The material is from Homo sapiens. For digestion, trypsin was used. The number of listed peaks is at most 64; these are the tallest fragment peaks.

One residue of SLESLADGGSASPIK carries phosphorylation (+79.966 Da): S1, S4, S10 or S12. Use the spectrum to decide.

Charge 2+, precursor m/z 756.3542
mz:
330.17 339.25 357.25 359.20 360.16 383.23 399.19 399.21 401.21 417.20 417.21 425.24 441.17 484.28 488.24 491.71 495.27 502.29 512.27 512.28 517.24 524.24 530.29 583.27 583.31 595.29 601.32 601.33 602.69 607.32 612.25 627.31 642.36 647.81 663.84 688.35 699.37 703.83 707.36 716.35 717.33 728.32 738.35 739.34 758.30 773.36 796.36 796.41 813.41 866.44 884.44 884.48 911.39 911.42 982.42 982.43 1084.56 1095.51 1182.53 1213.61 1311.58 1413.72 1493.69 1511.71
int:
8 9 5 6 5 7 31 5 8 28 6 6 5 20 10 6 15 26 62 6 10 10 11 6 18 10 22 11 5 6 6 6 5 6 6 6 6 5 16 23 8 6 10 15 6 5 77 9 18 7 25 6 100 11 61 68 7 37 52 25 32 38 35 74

The answer is S12, corresponding to SLESLADGGSAS(+79.97)PIK. y4 at 524.24 and y5 at 595.29 will fit S12 but will not fit S10. Ion(s) y8 at 796.36, y9 at 911.39 and y10 at 982.42: match for S12, no match for S4. Placement on S12 fits y8 at 796.36, y9 at 911.39 and y10 at 982.42; placement on S1 does not.

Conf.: secure, 98%
Peak assignments:
911.39 → y9
796.36 → y8
1511.71 → precursor
512.27 → b5-H2O
982.42 → y10
1182.53 → y12
1095.51 → y11
1311.58 → y13
399.19 → b4-H2O
417.20 → b4
502.29 → a5
884.44 → y10-H3PO4
1213.61 → y13-H3PO4
716.35 → b7
601.32 → b6
813.41 → y9-H3PO4
583.31 → b6-H2O
707.36 → precursor-H3PO4++
739.34 → y7
530.29 → b5
524.24 → y4
595.29 → y5
330.17 → b3
1084.56 → y12-H3PO4
491.71 → y10++
663.84 → y14-H3PO4++
688.35 → a7
773.36 → b8
703.83 → y14-H2O++